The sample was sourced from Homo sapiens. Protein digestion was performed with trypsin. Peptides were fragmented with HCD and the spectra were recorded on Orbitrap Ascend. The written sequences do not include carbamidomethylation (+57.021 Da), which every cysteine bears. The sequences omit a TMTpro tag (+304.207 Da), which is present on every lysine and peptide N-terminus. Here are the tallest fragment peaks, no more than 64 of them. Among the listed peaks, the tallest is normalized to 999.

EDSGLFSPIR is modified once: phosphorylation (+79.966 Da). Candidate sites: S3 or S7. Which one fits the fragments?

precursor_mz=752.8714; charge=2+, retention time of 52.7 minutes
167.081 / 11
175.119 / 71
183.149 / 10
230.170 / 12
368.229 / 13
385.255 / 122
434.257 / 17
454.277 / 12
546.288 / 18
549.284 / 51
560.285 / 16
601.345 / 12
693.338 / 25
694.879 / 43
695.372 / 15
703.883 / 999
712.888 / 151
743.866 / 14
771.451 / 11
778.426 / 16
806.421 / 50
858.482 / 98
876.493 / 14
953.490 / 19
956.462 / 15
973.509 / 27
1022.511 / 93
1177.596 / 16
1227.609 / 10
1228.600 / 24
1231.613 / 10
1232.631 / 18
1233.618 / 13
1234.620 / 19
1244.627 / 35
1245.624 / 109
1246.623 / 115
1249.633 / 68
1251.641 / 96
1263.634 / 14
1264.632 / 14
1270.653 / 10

What is seen for b(4) at 693.338, b(5) at 806.421 and b(6) at 953.490 fits S7 and does not fit S3. The modified site is S7, giving EDSGLFS[+79.9663]PIR.

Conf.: 99%
Assigned peaks: 175.119: y(1); 385.255: y(3); 956.462: y(8); 434.257: b(1); 549.284: b(2); 693.338: b(4); 806.421: b(5); 953.490: b(6); 368.229: y(3)-NH3; 454.277: y(4)-H3PO4; 601.345: y(5)-H3PO4; 771.451: y(7)-H3PO4; 858.482: y(8)-H3PO4; 973.509: y(9)-H3PO4; 1022.511: b(7)-H3PO4; 778.426: a(5); 703.883: precursor-H3PO4^2; 743.866: precursor-H2O^2